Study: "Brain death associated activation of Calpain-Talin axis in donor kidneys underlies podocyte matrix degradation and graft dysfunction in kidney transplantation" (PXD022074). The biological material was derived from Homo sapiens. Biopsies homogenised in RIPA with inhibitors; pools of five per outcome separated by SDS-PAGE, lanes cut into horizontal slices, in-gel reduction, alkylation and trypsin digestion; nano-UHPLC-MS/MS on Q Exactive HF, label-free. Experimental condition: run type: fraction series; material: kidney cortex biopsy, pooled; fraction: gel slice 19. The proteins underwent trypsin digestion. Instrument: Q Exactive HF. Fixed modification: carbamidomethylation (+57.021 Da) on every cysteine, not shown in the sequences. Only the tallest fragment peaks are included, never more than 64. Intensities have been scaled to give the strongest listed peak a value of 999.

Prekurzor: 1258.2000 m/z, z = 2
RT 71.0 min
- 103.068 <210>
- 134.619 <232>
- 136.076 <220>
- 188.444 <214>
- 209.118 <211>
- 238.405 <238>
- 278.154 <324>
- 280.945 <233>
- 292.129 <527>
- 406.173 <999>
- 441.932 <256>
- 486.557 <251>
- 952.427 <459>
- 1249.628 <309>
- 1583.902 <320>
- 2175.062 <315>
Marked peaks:
406.173,b3
292.129,b2
278.154,y2
1583.902,y14
136.076,Y immonium
Proposed sequence: YQNIWNINLQLRPSLITGIMK - 60%
Precursor neutral mass: 2514.385 Da